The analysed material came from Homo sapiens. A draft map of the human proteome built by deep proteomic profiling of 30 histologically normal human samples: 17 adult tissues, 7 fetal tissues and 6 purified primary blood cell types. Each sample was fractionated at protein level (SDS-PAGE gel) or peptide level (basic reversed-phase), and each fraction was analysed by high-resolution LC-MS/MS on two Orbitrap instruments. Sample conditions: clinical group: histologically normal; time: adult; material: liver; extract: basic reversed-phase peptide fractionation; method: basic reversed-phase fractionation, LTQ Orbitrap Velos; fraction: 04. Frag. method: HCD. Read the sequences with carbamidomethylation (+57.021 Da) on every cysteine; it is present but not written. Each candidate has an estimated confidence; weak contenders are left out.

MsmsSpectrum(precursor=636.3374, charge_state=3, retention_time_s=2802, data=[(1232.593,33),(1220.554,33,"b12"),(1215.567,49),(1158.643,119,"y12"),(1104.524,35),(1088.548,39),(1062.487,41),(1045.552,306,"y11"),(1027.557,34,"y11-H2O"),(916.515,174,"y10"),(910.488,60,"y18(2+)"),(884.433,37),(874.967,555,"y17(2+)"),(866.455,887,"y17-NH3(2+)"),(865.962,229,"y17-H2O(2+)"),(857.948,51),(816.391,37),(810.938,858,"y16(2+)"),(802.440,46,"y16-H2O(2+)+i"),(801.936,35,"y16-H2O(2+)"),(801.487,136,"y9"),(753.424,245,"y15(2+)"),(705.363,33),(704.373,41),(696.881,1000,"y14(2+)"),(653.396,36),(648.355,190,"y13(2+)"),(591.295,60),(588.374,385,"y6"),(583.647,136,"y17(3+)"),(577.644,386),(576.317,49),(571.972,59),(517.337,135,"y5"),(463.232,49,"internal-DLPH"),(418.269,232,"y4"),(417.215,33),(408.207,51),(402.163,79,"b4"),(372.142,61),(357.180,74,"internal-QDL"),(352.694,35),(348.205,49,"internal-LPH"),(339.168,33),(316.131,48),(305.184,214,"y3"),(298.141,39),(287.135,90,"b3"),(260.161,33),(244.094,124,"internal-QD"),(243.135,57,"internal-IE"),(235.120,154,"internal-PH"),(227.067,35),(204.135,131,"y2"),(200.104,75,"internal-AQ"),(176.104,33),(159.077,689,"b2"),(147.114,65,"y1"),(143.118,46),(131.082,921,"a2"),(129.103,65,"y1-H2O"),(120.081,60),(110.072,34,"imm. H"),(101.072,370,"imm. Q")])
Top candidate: SAQDLPHIEN(+0.98)GGVAVLTGK
Probability: 99%
Alternative assignments: nothing close
Modified residues: deamidation on N10
Error: +5.6 ppm
Share of listed intensity explained: 86%
From protein: Apoptosis-inducing factor 1, mitochondrial (AIFM1, O95831)
Protein's organism: Homo sapiens
Order taken from the database: none